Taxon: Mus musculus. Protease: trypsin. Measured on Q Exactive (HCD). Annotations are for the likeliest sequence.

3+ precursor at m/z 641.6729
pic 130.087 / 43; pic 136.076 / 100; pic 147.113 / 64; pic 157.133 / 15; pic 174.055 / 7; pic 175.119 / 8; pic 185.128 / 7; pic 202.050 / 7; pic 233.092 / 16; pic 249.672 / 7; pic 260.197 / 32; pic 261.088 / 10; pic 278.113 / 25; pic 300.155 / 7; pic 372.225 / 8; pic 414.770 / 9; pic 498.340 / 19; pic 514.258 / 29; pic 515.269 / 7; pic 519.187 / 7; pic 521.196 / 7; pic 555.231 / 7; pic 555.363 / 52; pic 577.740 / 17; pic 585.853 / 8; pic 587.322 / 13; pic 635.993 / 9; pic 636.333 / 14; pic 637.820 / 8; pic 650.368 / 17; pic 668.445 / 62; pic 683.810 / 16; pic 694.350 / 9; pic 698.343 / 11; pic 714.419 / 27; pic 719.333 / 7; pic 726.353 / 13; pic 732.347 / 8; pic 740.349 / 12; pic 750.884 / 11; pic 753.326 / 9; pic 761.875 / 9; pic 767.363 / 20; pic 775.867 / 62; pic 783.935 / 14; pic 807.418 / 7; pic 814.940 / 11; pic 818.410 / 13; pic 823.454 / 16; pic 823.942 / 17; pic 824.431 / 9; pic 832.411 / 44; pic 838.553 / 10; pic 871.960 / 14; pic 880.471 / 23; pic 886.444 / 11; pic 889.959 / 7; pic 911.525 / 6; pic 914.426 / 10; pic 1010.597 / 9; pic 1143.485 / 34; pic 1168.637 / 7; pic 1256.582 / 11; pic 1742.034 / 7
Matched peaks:
y1-NH3: 130.087
imm. Y: 136.076
y1: 147.113
IA-CO internal: 157.133
IA internal: 185.128
y2: 260.197
b2-NH3: 261.088
b2: 278.113
DIA internal: 300.155
y7++: 414.770
y10++: 585.853
y14+++: 587.322
p-NH3+++: 635.993
p-NH3+++ iso1: 636.333
y11++: 650.368
b10++: 683.810
y12++: 714.419
b11++: 740.349
b5: 753.326
b12-NH3++: 767.363
b12++: 775.867
y13-NH3++: 814.940
y13++: 823.454
b13++: 832.411
y14-NH3++: 871.960
y14++: 880.471
Putative peptide: YNW(+31.99)KENLDRDIALLK
Confidence in the match: high
Modifications: dioxidation on W3
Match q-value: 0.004
From protein: Prothrombin (F2, P00735)
Neutral mass: 1921.997 Da
Stretches of unproven order: N6-D8, R9-D10